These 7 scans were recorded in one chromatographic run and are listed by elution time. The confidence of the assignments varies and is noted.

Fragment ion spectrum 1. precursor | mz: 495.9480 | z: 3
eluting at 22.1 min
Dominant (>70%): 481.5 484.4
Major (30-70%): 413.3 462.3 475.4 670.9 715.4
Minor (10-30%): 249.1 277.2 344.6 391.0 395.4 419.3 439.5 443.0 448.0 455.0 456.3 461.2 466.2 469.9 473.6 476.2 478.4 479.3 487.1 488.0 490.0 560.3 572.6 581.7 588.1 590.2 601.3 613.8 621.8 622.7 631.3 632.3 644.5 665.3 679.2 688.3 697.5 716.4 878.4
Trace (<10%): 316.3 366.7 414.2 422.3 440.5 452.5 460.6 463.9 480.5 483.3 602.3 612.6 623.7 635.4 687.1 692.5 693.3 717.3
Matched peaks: 461.2 [y3], 560.3 [y4], 631.3 [y5], 316.3 [y5^2], 688.3 [y6], 395.4 [y7^2], 466.2 [y9^2], 588.1 [y11^2], 644.5 [y12^2], 462.3 [y13^3], 697.5 [b7], 463.9 [b10^2], 635.4 [y12-18^2]
Hits:
- TPIKDAATGAVK[+57.0215]EK, 0.50
- TPIKDAATGAVKE[+57.0215]K, 0.20

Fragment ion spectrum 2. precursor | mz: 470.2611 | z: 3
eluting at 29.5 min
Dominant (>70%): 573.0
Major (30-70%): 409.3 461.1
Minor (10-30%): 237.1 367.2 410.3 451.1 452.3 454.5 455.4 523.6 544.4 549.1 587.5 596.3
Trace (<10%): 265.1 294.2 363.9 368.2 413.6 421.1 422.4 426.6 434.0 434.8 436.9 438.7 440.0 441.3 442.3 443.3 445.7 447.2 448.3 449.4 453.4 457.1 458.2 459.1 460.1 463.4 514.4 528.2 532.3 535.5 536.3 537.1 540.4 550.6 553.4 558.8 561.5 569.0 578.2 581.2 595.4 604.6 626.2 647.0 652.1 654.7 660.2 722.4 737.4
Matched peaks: none
Hits: unknown

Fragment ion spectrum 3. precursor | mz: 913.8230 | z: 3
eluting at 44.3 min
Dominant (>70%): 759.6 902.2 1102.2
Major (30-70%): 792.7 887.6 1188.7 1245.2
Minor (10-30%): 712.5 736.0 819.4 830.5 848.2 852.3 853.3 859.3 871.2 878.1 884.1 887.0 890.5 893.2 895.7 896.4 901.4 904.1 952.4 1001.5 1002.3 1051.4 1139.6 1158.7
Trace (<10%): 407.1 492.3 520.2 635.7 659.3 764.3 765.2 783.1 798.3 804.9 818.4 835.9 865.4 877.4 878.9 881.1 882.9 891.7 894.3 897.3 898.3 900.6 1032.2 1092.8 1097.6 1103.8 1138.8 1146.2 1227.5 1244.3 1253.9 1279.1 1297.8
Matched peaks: 659.3 [y7], 901.4 [y9], 804.9 [y15^2], 952.4 [y18^2], 1002.3 [y19^2], 1051.4 [y20^2], 1102.2 [y21^2], 1158.7 [y22^2], 1227.5 [y23^2], 852.3 [y24^3], 1253.9 [b24^2], 407.1 [b4-17], 520.2 [b5-17], 819.4 [b8-17], 890.5 [b9-17], 1032.2 [b19-18^2], 1138.8 [b22-18^2], 818.4 [b8-18 or y23^3]
Hits:
- QGTHITVVAHSR[+0.9840]PVGHC[+57.0215]LEAAAVLSK, 0.20
- QGTHITVVAHSRPVGHC[+57.0215]LEAAAVLSK picked at isotope +1, 0.10

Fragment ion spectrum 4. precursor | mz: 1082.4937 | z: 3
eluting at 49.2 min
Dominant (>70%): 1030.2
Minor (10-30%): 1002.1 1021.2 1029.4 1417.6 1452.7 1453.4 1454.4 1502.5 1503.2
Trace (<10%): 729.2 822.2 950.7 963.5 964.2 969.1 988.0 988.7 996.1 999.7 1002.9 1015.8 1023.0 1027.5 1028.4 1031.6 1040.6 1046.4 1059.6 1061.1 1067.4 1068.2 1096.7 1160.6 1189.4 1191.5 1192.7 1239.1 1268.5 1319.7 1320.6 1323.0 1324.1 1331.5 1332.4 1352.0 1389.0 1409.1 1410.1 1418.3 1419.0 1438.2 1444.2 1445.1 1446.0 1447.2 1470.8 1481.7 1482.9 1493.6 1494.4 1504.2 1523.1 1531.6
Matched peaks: 1191.5 [y9], 1417.6 [y22^2], 1446.0 [y23^2], 1481.7 [y24^2], 1021.2 [y25^3], 1160.6 [b11], 1192.7 [y9 isotope]
Hits:
- AIVAGDQNVEYK[+58.0055]GTVWHKDC[+57.0215]FTC[+57.0215]SNC[+57.0215]K, 0.30

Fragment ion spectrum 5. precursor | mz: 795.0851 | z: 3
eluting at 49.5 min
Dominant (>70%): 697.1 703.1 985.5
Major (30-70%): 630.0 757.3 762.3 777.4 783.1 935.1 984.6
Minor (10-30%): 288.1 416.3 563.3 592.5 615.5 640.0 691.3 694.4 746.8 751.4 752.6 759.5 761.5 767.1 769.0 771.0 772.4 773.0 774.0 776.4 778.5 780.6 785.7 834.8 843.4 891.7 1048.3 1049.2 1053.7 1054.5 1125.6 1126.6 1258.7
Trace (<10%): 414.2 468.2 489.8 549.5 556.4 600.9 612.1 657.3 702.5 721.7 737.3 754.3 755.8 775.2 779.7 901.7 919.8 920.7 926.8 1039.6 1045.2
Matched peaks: 288.1 [y2], 694.4 [y5], 771.0 [y12^2], 834.8 [y13^2], 891.7 [y14^2], 935.1 [y15^2], 703.1 [y17^3], 757.3 [y18^3], 414.2 [b3], 843.4 [b7], 1053.7 [b9], 926.8 [b15^2], 737.3 [b18^3], 772.4 [b13-18^2], 1039.6 [b17-18^2], 985.5 [y7 or y16^2]
Hits:
- IYHTSIKPLEQ[+0.9840]SYKYNELR, 0.40
- IYHTSIKPLEQSYKYN[+0.9840]ELR, 0.10
- IYHTSIKPLEQSYKYNELR picked at isotope +1, 0.10

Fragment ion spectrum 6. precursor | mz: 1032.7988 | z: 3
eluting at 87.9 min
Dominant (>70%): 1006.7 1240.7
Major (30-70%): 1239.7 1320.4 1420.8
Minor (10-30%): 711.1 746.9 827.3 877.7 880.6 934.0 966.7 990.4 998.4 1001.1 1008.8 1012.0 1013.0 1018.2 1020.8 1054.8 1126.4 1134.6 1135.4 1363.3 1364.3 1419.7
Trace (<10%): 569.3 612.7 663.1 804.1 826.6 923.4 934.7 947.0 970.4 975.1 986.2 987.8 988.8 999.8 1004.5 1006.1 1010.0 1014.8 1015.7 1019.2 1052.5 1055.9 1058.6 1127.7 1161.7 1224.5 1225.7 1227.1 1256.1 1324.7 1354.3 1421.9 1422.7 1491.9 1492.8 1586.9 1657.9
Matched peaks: 569.3 [y4], 923.4 [y7], 1052.5 [y8], 1224.5 [y10], 612.7 [y10^2], 1420.8 [y12], 711.1 [y12^2], 1491.9 [y13], 804.1 [y14^2], 877.7 [y15^2], 934.0 [y16^2], 998.4 [y17^2], 1054.8 [y18^2], 1134.6 [y19^2], 1239.7 [y21^2], 1363.3 [y23^2], 1419.7 [y24^2], 970.4 [b8-18], 1324.7 [b11-18], 1421.9 [y12 isotope], 1492.8 [y13 isotope]
Hits:
- QELSC[+57.0215]PLC[+57.0215]LQLFDAPVTAEC[+57.0215]GHSFC[+57.0215]R picked at isotope +1, 0.85
Calculated mass: 3094.3769 Da; Backbone bonds with an ion: 15 of 25; Order not fixed by the main ion series: Q1-E2, S4-C5, P6-L7, P15-V16, T17-A18, C20-H22, S23-R26

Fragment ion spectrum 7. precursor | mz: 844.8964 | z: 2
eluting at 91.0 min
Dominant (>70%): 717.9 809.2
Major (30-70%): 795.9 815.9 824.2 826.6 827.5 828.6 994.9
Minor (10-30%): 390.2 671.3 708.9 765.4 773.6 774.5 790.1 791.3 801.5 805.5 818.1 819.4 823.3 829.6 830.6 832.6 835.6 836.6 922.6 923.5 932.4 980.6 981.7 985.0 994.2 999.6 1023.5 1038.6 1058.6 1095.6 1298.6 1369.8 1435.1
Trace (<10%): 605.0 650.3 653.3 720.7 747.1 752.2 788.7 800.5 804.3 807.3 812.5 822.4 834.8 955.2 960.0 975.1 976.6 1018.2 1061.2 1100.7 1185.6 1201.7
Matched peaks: 390.2 [y4], 650.3 [y6], 765.4 [y7], 999.6 [y9], 1100.7 [y10], 1201.7 [y11], 819.4 [y8-17]
Hits:
- [+43.0058]-TDVETTYADFIASGR, 0.30

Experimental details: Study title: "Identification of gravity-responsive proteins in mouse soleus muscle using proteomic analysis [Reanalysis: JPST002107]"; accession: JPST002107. Species of origin: Mus musculus. Soleus muscle proteins, apparently split into soluble and insoluble fractions, tryptic digestion, LC-MS/MS data-dependent acquisition on LTQ Orbitrap Elite; Mascot search against UniProt, 1% FDR; label-free quantification in Progenesis. Digested with trypsin. Run on LTQ Orbitrap Elite, fragmented with CID. Expect fragment mass errors of up to 0.5 m/z.